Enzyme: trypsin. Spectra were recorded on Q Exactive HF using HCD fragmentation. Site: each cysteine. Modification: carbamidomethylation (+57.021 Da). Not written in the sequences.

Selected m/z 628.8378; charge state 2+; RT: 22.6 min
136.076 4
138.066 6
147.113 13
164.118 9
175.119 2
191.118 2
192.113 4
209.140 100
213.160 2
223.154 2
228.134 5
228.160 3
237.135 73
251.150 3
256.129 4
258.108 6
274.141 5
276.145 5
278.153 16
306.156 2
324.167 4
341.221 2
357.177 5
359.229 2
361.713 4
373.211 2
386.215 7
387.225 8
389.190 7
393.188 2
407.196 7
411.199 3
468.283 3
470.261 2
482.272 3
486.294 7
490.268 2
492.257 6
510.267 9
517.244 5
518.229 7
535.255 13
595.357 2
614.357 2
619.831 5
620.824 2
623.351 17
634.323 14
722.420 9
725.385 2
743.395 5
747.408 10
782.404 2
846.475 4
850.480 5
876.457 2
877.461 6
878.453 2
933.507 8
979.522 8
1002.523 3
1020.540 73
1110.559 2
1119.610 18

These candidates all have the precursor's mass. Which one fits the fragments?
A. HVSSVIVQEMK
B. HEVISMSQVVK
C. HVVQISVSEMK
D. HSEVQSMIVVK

A; HVSSVIVQEMK. A count of matched b and y ions gives 21 for A, 3 for B, 10 for C and 3 for D.

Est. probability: 99%
Peak annotations:
ion	m/z
a2	209.140
y9	1020.540
b2	237.135
y10	1119.610
b6	623.351
y2	278.153
y5	634.323
y1	147.113
y4	535.255
y6	747.408
b5	510.267
b7	722.420
SSVI internal	387.225
b9	979.522
y8	933.507
y3-H2O	389.190
y3	407.196
y4-NH3	518.229
QE internal	258.108
b5-H2O	492.257
VQE internal	357.177
VSS internal	274.141
b8	850.480
VQ internal	228.134
parent-H2O^2+	619.831
y4-H2O	517.244
b3	324.167
VSS-H2O internal	256.129
y7	846.475
b7^2+	361.713
a5	482.272
b4	411.199
y9-H2O	1002.523
b3-H2O	306.156
b4-H2O	393.188
a6	595.357
IVQE internal	470.261
b10	1110.559
b9^2+	490.268
IVQ internal	341.221
VSSV internal	373.211
VI internal	213.160